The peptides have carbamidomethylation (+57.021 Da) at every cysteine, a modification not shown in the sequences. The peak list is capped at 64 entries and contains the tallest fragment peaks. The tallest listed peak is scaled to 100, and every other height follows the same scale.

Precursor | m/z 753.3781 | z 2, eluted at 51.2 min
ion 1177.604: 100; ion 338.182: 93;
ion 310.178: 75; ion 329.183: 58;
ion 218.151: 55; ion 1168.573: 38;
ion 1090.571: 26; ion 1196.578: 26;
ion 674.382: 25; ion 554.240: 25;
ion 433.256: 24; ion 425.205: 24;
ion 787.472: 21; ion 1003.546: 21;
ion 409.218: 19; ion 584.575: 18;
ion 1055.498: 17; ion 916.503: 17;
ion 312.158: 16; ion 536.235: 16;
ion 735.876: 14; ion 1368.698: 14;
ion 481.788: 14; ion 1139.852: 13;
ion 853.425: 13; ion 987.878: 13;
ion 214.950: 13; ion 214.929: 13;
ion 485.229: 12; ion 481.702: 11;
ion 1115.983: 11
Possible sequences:
1. HK(+72.02)LDVTSVEDYK - 75%
Precursor neutral mass: 1504.742 Da
Annotation:
b2 338.182
y2 310.178
y10 1168.573
b10 1196.578
y4 554.240
b3-H2O 433.256
y3 425.205
y9 1055.498
y4-H2O 536.235
y11 1368.698
b7 853.425

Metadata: The sample material stems from Homo sapiens. Sample conditions: strain: HepG2; material: cells; health: hepatoblastoma; genotype: SIRT1 knockout; extract: lysine lactylation peptide enrichment (pan anti-Kla). The peptides result from digestion with trypsin. Data were collected with HCD fragmentation on Q Exactive HF.